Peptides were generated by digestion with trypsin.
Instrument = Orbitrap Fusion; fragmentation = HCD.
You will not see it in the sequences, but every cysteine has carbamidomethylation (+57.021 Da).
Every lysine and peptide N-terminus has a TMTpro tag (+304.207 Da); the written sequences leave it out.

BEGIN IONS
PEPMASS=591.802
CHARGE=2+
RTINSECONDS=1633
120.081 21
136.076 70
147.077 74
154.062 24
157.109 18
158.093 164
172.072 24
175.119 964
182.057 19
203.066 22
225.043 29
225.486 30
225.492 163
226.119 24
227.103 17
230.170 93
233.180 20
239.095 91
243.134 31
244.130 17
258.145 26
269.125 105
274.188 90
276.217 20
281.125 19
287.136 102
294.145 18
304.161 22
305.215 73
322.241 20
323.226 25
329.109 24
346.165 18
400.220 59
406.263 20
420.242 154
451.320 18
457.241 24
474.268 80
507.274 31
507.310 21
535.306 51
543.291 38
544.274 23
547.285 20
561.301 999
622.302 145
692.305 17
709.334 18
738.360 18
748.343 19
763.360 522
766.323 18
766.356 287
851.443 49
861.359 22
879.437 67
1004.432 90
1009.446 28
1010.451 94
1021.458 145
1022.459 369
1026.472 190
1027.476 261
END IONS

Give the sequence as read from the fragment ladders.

The neutral mass is 1181.589 Da for the 2+ precursor at m/z 591.802.

From the C-terminus, the y series, with water plus one proton (19.018) as its origin:
y1 175.119: +156.101 = R
y2 304.161: +129.042 = E
y4 474.268: +170.107 = perhaps A + V, or G + L/I (order unknown)
y5 561.301: +87.033 = S
y7 763.360: +202.059 = perhaps A + M, or D + S (order unknown)
From the last y ion up to MH+: 419.24 = D with the terminal +304.21

Stepping through the b ions from the N-terminus, beginning from a proton (1.007):
b1 420.242: +419.235 = D with the terminal +304.21
b2 507.274: +87.032 = S
b3 622.302: +115.028 = D
b4 709.334: +87.032 = S
b5 766.356: +57.022 = G
b6 879.437: +113.081 = L/I
From the last b ion up to MH+ less water: 285.15 = perhaps E + R, or V + W (order unknown)

The spectrum matches DSDSGLER, whose calculated mass is 1181.585 Da. These steps cannot tell L from I.

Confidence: firm, 99%
Marked peaks: 157.109 is y1-H2O; 158.093 is y1-NH3; 175.119 is y1; 203.066 is SD internal; 243.134 is LE internal; 258.145 is SGL internal; 287.136 is y2-NH3; 304.161 is y2; 305.215 is cleaved tag; 400.220 is y3-NH3; 420.242 is b1; 457.241 is y4-NH3; 474.268 is y4; 507.274 is b2; 543.291 is y5-H2O; 544.274 is y5-NH3; 561.301 is y5; 622.302 is b3; 709.334 is b4; 738.360 is a5; 748.343 is b5-H2O; 763.360 is y7; 766.356 is b5; 851.443 is a6; 879.437 is b6